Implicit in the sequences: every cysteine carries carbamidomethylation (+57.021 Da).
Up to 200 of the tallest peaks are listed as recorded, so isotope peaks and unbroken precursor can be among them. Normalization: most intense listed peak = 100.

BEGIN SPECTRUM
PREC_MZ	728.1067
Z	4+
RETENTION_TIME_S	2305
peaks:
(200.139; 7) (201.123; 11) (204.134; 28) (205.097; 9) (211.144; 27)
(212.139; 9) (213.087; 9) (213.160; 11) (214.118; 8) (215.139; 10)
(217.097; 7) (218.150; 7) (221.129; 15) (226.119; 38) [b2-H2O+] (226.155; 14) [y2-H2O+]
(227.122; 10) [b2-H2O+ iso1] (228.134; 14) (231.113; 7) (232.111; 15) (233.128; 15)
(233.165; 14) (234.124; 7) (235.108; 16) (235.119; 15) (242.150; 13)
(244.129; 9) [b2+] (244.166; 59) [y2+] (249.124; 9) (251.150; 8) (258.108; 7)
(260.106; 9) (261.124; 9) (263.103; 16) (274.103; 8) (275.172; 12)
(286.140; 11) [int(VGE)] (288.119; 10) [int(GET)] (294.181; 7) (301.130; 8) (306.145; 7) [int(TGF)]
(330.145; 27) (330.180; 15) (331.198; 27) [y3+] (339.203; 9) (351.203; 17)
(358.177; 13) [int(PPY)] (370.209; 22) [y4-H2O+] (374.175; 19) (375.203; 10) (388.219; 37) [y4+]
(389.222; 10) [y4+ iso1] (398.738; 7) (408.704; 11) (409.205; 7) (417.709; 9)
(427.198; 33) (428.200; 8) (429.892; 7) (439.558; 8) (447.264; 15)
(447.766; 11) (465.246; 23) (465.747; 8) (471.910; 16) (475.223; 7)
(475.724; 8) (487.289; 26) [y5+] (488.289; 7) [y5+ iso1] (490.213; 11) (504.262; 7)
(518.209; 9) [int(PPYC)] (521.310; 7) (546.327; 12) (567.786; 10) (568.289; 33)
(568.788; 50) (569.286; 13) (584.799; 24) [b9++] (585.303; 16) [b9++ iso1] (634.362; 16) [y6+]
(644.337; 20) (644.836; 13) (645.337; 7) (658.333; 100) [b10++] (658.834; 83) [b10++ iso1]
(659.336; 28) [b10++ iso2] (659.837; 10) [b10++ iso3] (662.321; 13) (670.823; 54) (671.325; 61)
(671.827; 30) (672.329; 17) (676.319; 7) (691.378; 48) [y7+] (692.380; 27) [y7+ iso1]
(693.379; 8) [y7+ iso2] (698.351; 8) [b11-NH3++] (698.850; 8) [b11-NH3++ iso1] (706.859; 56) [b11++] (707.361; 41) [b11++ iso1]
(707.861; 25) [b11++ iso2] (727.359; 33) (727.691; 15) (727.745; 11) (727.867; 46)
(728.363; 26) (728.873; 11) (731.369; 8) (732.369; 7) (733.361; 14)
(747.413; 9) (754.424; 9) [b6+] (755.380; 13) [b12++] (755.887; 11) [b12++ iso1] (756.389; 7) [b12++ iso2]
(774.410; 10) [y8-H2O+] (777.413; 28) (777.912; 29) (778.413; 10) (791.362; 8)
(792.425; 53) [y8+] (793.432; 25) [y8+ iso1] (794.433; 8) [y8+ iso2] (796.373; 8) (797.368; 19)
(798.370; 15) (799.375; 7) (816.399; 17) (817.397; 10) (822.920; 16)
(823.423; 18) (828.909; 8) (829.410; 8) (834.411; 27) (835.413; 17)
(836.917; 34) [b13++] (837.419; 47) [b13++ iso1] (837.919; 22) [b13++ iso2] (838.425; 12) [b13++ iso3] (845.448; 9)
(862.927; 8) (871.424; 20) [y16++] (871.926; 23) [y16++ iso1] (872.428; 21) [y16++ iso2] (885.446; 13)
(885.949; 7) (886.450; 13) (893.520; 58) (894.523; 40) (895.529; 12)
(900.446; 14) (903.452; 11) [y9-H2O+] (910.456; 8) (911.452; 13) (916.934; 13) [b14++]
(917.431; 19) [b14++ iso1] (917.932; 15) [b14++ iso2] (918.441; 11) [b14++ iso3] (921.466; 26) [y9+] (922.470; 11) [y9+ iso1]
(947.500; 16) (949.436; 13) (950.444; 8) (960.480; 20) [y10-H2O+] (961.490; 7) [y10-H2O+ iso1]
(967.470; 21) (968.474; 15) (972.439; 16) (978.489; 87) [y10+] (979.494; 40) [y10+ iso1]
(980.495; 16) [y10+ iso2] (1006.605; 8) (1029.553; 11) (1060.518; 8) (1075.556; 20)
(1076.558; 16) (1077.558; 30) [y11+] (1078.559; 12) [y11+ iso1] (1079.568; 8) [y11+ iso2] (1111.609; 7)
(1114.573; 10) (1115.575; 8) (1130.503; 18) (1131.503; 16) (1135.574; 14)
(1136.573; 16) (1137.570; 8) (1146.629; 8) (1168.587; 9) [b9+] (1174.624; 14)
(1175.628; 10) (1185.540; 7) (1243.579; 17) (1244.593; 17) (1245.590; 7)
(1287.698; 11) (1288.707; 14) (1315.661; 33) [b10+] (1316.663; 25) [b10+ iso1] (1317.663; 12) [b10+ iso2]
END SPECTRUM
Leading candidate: KDHFLLHYNFPPYCVGETGFVGSPK (prob. 99%)
Elemental formula: C137H193N33O36S
Monoisotopic mass: 2908.4007 Da
Mass error: -1.0 ppm
Explained intensity: 44%
Bond coverage: 17 of 24
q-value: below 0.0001
From protein: Polyribonucleotide nucleotidyltransferase (pnp, B6ENE6)
Residues: 374-398
Protein's organism: Aliivibrio salmonicida
Probably co-isolated: RGDYLGATIQVIPHITNAIK (3+), giving y5+ 546.33, b7+ 733.36, b8+ 834.41, y8+ 893.52, b9+ 947.50, y9+ 1006.61, b10+ 1075.56, b11+ 1174.62, b12+ 1287.70

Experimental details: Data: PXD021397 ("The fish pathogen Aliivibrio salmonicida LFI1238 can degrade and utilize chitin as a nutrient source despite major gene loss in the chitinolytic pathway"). Species of origin: Aliivibrio salmonicida LFI1238. Digestion of the proteins employed trypsin. MS/MS on Q Exactive, fragmentation by HCD.